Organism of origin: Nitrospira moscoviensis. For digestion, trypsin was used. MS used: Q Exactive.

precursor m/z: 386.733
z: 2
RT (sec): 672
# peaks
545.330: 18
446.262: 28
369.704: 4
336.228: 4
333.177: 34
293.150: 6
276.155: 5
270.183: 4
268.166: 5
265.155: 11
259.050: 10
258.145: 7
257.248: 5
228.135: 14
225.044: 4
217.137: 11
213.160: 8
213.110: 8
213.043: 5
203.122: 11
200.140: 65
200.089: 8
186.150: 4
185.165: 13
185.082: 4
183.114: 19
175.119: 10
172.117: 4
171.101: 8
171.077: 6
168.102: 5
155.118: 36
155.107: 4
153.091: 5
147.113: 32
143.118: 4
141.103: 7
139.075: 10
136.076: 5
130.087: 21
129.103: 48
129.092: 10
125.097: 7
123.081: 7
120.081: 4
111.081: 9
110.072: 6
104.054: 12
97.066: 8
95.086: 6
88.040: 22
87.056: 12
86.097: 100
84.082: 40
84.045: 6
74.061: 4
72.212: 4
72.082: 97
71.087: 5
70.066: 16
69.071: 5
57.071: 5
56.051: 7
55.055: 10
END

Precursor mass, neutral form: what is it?
The expression (m/z − 1.00728) × 2 evaluates to 771.451 Da.

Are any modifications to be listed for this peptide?
No, nothing to report.

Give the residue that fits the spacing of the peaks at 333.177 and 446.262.
A difference of 113.085 is observed; it matches leucine or isoleucine (L/I), residue mass 113.084.

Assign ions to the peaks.
72.08  imm. V
84.05  imm. Q-NH3
84.08  imm. K-NH3
86.10  imm. L/I
88.04  imm. D
129.10  y1-H2O
130.09  y1-NH3
147.11  y1
185.17  int VL-CO
200.14  a2
213.16  int VL
228.14  b2
333.18  y3
446.26  y4
545.33  y5

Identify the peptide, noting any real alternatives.
VQVLADK, probability 90%

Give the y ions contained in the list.
y1, y3, y4 and y5.